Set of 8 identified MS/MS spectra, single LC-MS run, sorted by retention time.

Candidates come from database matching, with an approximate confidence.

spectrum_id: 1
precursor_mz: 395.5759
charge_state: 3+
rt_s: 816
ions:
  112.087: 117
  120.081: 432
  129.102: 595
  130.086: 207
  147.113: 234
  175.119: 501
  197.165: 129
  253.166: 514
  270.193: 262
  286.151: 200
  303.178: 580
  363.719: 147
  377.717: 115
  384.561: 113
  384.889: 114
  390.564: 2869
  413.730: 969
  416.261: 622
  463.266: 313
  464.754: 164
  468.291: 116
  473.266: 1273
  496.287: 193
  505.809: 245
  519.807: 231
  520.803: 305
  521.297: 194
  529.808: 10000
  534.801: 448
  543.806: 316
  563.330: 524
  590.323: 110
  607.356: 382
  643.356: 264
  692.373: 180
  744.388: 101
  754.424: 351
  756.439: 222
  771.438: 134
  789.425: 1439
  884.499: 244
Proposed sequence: RITRPSDVLK (prob. 0.90)
Peak assignments:
413.73 → b7++
129.10 → y1-H2O
253.17 → b2-NH3
463.27 → b8++
270.19 → b2
505.81 → y9-H2O++
147.11 → y1
519.81 → b9++
130.09 → y1-NH3
112.09 → imm R-NH3
Likely interfering peptide: KLRPEFIQR (3+), giving y1 175.12, y2 303.18, y3 416.26, y4 563.33, y5 692.37, y6 789.43

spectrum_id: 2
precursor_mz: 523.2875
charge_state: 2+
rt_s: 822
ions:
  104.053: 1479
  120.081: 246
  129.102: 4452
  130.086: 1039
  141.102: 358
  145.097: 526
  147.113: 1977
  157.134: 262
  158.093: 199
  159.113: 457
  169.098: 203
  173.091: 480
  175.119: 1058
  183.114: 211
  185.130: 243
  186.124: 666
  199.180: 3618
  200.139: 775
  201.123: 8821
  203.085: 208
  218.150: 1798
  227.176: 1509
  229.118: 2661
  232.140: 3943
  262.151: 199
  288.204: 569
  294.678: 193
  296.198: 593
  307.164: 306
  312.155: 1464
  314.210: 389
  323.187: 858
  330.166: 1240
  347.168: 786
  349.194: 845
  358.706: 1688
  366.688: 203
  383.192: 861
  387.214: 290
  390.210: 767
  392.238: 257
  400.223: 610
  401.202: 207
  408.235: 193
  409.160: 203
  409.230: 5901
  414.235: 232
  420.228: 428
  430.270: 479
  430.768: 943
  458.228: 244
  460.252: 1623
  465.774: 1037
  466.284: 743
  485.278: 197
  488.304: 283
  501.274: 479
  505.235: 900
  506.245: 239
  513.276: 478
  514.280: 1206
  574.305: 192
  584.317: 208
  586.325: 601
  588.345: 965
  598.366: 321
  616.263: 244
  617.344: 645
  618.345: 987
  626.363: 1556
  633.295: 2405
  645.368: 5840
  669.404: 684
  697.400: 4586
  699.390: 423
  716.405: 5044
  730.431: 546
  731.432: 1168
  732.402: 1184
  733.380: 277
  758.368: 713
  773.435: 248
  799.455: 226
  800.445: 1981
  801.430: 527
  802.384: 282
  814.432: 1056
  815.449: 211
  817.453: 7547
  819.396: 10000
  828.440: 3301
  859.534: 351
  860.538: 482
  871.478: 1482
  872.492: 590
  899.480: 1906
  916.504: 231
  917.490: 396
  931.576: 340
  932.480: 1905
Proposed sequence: DITAGKLDGR (prob. 0.99)
Peak assignments:
201.12 → a2
817.45 → y8
409.23 → y8++
645.37 → y6
716.41 → y7
232.14 → y2
229.12 → b2
358.71 → y7++
460.25 → y4
312.16 → b3-H2O
330.17 → b3
514.28 → parent-H2O++
175.12 → y1
814.43 → b8
465.77 → y9++
588.35 → y5
383.19 → b4-H2O
323.19 → y6++
347.17 → y3
186.12 → internal GK
400.22 → y8-H2O++
586.33 → b6
145.10 → internal TA-CO
173.09 → internal TA
458.23 → b5
414.24 → internal GKLD
401.20 → b4
158.09 → y1-NH3
294.68 → y5++
Likely interfering peptide: ARDVALAMAK (2+), giving y1 147.11, y2 218.15, y4 420.23, b5 513.28, b6 626.36, b7 697.40, b8 828.44, b9 899.48

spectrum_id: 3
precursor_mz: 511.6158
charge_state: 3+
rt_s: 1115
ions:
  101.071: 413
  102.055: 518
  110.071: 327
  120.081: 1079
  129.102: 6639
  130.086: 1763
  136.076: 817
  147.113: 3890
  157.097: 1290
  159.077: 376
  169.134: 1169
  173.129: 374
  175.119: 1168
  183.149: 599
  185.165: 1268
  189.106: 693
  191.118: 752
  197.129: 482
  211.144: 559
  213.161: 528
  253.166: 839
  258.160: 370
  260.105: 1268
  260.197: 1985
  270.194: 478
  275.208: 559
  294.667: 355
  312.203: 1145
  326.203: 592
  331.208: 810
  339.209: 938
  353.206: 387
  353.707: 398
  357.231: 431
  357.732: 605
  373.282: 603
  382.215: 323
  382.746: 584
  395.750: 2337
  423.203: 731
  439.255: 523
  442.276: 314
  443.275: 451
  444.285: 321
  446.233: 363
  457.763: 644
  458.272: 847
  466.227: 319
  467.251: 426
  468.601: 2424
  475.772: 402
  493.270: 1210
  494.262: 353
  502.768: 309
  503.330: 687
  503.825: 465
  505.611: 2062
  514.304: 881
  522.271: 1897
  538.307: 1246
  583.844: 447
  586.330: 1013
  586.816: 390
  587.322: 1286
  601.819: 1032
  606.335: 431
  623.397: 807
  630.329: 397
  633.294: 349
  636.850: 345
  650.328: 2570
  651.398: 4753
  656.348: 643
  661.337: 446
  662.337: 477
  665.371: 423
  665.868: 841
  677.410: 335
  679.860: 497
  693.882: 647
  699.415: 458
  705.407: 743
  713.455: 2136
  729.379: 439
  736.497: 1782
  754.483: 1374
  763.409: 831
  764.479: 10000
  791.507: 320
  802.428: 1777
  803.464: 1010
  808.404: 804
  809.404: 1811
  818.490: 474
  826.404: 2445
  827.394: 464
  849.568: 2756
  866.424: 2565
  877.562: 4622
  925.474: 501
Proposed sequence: EGYRLQIARDGVR (prob. 0.90)
Peak assignments:
468.60 → y12+++
505.61 → parent-H2O+++
175.12 → y1
601.82 → b10++
514.30 → y9++
136.08 → imm Y
331.21 → y3
693.88 → y12-NH3++
457.76 → y8++
656.35 → y6-NH3
102.06 → a1
679.86 → b12++
583.84 → y10-NH3++
665.37 → y11-NH3++
101.07 → imm Q
630.33 → b11++
159.08 → a2
446.23 → y4
Likely interfering peptide: IRPNGILIK (2+), giving y1 147.11, y2 260.20, b2 270.19, y3 373.28, b5 538.31, b6 651.40, y7 754.48, b7 764.48, b8 877.56

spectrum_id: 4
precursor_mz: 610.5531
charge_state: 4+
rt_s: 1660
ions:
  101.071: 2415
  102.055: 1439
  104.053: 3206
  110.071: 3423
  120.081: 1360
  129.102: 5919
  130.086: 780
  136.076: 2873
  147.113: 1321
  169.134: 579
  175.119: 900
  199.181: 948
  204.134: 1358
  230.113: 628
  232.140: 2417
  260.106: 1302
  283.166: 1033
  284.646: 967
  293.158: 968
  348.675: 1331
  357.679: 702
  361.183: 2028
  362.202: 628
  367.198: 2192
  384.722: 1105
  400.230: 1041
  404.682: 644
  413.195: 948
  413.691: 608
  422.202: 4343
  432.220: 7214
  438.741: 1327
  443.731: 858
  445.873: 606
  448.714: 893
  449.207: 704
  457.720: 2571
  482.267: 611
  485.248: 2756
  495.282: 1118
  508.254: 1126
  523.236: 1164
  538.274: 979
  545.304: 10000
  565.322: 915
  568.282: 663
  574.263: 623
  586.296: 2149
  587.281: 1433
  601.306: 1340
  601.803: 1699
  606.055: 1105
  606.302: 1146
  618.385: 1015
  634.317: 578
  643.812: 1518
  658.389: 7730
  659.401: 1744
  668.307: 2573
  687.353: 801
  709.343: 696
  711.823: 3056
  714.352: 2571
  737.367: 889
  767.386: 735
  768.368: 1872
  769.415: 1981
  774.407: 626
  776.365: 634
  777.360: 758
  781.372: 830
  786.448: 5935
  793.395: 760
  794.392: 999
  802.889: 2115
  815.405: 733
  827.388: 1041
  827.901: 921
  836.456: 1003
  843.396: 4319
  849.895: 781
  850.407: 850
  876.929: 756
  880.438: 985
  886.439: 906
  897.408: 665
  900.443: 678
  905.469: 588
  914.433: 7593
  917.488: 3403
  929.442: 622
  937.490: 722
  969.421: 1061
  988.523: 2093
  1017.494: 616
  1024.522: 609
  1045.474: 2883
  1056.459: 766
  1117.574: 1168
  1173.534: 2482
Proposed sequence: HGIKFGTYLSPWDRNNADYGK (prob. 0.90)
Peak assignments:
129.10 → y1-H2O
110.07 → imm H
711.82 → y12++
136.08 → imm Y
668.31 → y11++
367.20 → y3
768.37 → y13++
120.08 → imm F
204.13 → y2
147.11 → y1
606.30 → parent-H2O++++ 13C
606.06 → parent-H2O++++
283.17 → b5-H2O++
565.32 → b5-H2O
443.73 → b8-H2O++
849.90 → y14++
130.09 → y1-NH3
362.20 → b7-H2O++
445.87 → y11+++
Likely interfering peptide: REAQTQEAMQLLAEGR (3+), giving y1 175.12, y2 232.14, y3 361.18, y4 432.22, b4 485.25, y5 545.30, b5 586.30, y6 658.39, b6 714.35, y7 786.45, b7 843.40, b8 914.43, y8 917.49, y9 988.52, b9 1045.47, y10 1117.57, b10 1173.53

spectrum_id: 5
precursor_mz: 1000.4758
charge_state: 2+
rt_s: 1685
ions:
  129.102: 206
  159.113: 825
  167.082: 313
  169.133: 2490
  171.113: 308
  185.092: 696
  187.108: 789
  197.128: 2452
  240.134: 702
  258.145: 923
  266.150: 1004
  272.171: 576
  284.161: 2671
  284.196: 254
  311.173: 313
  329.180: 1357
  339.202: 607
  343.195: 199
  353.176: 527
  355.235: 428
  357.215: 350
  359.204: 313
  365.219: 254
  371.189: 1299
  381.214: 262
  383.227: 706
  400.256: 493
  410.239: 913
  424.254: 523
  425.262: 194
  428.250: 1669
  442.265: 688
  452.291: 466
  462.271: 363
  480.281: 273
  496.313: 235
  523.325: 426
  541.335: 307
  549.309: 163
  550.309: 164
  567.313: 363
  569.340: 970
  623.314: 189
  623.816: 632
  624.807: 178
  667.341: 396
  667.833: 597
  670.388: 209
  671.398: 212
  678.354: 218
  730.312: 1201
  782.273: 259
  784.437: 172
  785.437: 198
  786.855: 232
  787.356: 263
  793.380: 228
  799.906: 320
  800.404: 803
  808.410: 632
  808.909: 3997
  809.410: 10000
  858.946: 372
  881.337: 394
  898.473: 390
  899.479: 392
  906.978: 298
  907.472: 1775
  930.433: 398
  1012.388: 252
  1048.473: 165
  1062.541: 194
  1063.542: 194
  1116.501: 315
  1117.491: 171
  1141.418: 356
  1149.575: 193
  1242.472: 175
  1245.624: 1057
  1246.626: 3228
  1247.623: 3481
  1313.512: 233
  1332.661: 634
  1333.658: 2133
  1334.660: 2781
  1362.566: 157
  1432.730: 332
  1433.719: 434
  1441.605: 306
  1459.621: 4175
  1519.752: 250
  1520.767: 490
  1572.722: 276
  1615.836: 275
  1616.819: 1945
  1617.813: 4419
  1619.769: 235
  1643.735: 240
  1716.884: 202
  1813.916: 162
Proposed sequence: VASVAIPDMGEHDVMETAK (prob. 0.99)
Peak assignments:
1459.62 → y13
428.25 → b5
730.31 → y13++
258.15 → b3
410.24 → b5-H2O
240.13 → b3-H2O
339.20 → b4-H2O
400.26 → a5
523.33 → b6-H2O
930.43 → y8
357.22 → b4
1116.50 → y10
171.11 → b2
541.34 → b6
1441.61 → y13-H2O
1572.72 → y14
787.36 → y14++ 13C
1643.74 → y15
786.86 → y14++
793.38 → y7
678.35 → y6
129.10 → y1-H2O
1362.57 → y12
Likely interfering peptide: SVPVPSVSPSYNNTPLSPR (2+), giving b2 187.11, y2 272.17, b3 284.16, y3 359.20, b4 383.23, b5 480.28, b6 567.31, y5 569.34, y6 670.39, y7 784.44, y8 898.47, y11 1245.62, y12 1332.66

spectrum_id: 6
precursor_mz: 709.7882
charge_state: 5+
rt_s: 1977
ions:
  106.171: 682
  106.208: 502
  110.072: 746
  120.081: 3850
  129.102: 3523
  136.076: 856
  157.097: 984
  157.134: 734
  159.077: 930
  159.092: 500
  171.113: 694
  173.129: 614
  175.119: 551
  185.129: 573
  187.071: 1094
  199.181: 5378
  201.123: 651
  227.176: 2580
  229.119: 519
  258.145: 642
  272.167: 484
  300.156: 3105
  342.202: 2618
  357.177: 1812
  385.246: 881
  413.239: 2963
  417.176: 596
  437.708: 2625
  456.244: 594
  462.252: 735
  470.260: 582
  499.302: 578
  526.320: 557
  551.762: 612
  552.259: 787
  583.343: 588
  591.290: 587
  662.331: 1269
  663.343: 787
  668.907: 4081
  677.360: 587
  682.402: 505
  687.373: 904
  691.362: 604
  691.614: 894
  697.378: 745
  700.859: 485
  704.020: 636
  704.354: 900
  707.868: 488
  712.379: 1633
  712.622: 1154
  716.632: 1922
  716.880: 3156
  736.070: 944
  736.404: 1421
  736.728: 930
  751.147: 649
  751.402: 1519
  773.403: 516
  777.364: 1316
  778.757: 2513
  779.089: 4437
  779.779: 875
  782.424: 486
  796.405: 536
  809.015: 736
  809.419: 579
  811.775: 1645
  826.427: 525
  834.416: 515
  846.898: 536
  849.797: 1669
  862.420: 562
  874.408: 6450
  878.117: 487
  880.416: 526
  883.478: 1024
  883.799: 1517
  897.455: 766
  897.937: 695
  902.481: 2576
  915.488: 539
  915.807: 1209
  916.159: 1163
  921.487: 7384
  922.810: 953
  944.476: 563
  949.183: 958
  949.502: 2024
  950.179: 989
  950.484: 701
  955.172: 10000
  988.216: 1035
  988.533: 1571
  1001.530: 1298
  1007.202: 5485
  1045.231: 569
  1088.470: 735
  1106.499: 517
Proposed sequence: ILDAIGVTGGTNVQFAHNREDNRIIVIEINPR (prob. 0.99)
Peak assignments:
955.17 → y25+++
921.49 → y24+++
1007.20 → y27+++
199.18 → a2
779.09 → y19+++ 13C
668.91 → y11++
120.08 → imm F
129.10 → internal GV-CO
300.16 → internal LDA
413.24 → b4
342.20 → b3
227.18 → b2
902.48 → b25+++
778.76 → y19+++
357.18 → internal EIN
849.80 → y21+++
811.78 → y20+++
736.40 → y18+++ 13C
187.07 → internal DA
883.48 → y22+++
157.10 → internal GV
736.07 → y18+++
159.08 → internal TG
385.25 → a4
110.07 → imm H
157.13 → internal AI-CO
171.11 → internal IG
201.12 → internal VT
258.15 → internal GVT
173.13 → internal VT-CO
583.34 → b6
470.26 → internal IEIN
499.30 → y4
185.13 → internal AI
526.32 → b5
175.12 → y1
229.12 → internal LD
682.40 → b7
782.42 → y13-NH3++
272.17 → y2

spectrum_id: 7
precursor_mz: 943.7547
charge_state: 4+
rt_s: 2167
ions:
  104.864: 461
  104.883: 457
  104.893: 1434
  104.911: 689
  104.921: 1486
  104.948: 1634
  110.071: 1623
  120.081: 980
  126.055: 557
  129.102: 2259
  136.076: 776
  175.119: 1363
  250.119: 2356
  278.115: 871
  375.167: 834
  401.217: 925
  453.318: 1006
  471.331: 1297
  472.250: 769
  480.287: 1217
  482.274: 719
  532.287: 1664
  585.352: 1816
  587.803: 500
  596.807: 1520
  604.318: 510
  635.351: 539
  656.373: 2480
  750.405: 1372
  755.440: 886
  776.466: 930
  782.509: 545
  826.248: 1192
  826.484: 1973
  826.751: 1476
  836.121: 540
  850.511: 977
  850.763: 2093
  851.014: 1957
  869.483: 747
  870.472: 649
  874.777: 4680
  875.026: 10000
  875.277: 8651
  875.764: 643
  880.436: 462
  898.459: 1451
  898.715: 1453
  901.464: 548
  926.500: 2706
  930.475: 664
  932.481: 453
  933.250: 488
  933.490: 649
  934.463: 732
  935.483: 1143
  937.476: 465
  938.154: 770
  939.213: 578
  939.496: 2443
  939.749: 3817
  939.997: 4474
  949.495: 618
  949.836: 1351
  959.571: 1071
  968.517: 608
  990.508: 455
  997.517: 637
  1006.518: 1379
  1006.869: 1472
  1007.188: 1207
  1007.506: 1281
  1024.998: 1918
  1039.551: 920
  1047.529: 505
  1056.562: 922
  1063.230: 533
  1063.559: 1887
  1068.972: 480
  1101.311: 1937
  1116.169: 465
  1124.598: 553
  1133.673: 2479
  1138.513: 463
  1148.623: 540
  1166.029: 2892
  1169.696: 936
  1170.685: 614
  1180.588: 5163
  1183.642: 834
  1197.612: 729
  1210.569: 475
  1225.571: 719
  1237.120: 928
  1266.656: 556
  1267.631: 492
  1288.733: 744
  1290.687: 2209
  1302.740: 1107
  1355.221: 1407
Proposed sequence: SRFFPVKTTSDLFLLRSDAIAVDEHGNVALAPER (prob. 0.90)
Peak assignments:
940.00 → parent-NH3++++ 13C2
939.75 → parent-NH3++++ 13C
926.50 → y9
656.37 → y6
939.50 → parent-NH3++++
1290.69 → b23++
1063.56 → y10
532.29 → y10++
110.07 → imm H
596.81 → y11++
1355.22 → b24++
1006.52 → b27+++
175.12 → y1
949.84 → b25+++ 13C
120.08 → imm F
401.22 → y3
1039.55 → b28+++
755.44 → y7
1183.64 → b21++
472.25 → y4
869.48 → y8
482.27 → b8++
949.50 → b25+++
968.52 → b26+++
1266.66 → b11
1124.60 → b31+++
836.12 → y23+++
1063.23 → b29+++
587.80 → y11-H2O++
880.44 → y17-NH3++
932.48 → y18++

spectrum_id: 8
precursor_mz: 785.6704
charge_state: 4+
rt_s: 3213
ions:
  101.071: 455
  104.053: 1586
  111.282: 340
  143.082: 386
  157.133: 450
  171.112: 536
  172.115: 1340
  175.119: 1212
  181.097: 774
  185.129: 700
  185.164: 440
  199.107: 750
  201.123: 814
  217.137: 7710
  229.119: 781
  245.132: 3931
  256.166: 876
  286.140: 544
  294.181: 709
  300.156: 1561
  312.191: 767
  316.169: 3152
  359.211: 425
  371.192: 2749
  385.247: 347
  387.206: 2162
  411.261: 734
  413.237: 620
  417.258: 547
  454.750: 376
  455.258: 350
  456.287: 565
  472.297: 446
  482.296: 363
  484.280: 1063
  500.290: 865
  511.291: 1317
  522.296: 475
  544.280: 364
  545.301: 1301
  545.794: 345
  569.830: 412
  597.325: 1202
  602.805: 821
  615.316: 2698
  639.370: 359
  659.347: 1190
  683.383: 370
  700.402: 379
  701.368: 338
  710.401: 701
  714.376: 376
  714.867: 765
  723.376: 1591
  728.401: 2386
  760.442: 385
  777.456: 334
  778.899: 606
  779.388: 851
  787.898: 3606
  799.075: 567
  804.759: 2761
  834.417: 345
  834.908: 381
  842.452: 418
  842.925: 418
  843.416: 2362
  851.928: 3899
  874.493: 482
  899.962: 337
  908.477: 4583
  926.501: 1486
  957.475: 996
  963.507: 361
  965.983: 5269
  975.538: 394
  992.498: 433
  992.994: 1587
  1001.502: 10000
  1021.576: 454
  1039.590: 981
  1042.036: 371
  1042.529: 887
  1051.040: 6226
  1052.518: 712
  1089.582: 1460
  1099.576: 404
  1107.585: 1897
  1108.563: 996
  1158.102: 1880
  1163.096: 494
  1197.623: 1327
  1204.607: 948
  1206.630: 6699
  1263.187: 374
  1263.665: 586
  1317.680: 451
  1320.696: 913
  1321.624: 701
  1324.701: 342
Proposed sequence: MLAAIDLPTLVADLQEQLDNTNSKQNKR (prob. 0.99)
Peak assignments:
1001.50 → y17++
217.14 → a2
1206.63 → y21++
1051.04 → y18++
965.98 → y16++
908.48 → y15++
245.13 → b2
851.93 → y14++
787.90 → y13++
316.17 → b3
804.76 → y21+++
371.19 → internal LQE
615.32 → b6
728.40 → b7
843.42 → y14-NH3++
387.21 → b4
1107.59 → y19++
1158.10 → y20++
723.38 → y12++
992.99 → y17-NH3++
104.05 → imm M
300.16 → internal AID
926.50 → b9
1089.58 → y9
1197.62 → y21-H2O++
175.12 → y1
597.33 → internal PTLVAD
659.35 → y11++
957.48 → y16-NH3++
1039.59 → b10
1204.61 → y10
1320.70 → y23++
1042.53 → y18-NH3++
256.17 → internal LAA
500.29 → b5
779.39 → y13-NH3++
602.81 → y10++
201.12 → internal ID-CO
229.12 → internal ID
181.10 → internal PT-H2O
312.19 → internal LPT
714.87 → y12-NH3++
199.11 → internal PT
411.26 → internal PTLV
294.18 → internal LPT-H2O
710.40 → b7-H2O
185.13 → internal LA
413.24 → internal AIDL
778.90 → y13-H2O++
417.26 → y3
286.14 → internal VAD
171.11 → internal VA
874.49 → y7
101.07 → imm Q
1021.58 → b10-H2O
1317.68 → y11
157.13 → internal LA-CO
472.30 → a5
992.50 → y17-H2O++
359.21 → a4
842.45 → y22+++
842.93 → y14-H2O++
975.54 → y8
143.08 → internal AA
760.44 → y6
714.38 → y12-H2O++
1263.19 → y22++
1042.04 → y18-H2O++
482.30 → internal PTLVA
385.25 → internal TLVA
899.96 → y15-NH3++

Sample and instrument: Organism(s): Akkermansia muciniphila ATCC BAA-835. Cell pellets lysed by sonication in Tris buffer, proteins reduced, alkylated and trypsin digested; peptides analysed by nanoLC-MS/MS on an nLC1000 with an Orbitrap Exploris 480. Recorded for this sample: strain: MucT (ATCC BAA-835); material: cells; medium: basal medium; treatment: vehicle control; time: 12 h. Cleavage enzyme: trypsin. Recorded with HCD fragmentation (instrument: Orbitrap Exploris 480).